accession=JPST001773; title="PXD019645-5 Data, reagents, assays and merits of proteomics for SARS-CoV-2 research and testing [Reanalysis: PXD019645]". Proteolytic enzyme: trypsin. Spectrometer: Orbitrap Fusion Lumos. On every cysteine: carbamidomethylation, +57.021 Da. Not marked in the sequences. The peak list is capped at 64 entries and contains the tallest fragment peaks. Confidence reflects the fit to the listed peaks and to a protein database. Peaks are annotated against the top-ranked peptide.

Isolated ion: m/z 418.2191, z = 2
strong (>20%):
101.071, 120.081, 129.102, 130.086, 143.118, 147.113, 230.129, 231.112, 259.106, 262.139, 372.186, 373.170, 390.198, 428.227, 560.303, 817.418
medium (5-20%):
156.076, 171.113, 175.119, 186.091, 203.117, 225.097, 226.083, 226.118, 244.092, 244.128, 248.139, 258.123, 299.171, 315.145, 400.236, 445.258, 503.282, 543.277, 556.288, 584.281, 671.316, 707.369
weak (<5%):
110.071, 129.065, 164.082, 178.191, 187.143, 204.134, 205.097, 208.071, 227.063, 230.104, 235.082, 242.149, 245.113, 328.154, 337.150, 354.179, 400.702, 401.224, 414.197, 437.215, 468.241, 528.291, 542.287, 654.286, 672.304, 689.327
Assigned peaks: {"y(1) +K": 147.11, "y(2) +D": 262.14, "y(3) +Q": 390.20, "y(4) +L": 503.28, "y(5) +G": 560.30, "y(6) +F": 707.37, "b(6)": 689.33, "y(1)-18": 129.10, "y(1)-17": 130.09, "y(2)-18": 244.13, "y(2)-17": 245.11, "y(3)-18": 372.19, "y(3)-17": 373.17, "y(5)-18": 542.29, "y(5)-17": 543.28, "b(2)-18": 258.12, "b(2)-17": 259.11, "b(3)-18": 315.15, "b(4)-18": 428.23, "b(5)-18": 556.29, "b(6)-18": 671.32, "b(6)-17": 672.30, "a(1)": 101.07, "a(2)": 248.14, "internal GL-28": 143.12, "internal GL": 171.11, "internal FG": 205.10, "internal LQ": 242.15, "internal QD": 244.09, "internal GLQ": 299.17, "internal GLQD": 414.20, "imm F": 120.08}
Proposed peptides:
1. QFGLQDK 99%
PTMs: none; Molecular formula: C37H58N10O12; Calculated mass: 834.4236 Da; Share of listed intensity explained: 66%; Backbone bonds with an ion: 6 of 6; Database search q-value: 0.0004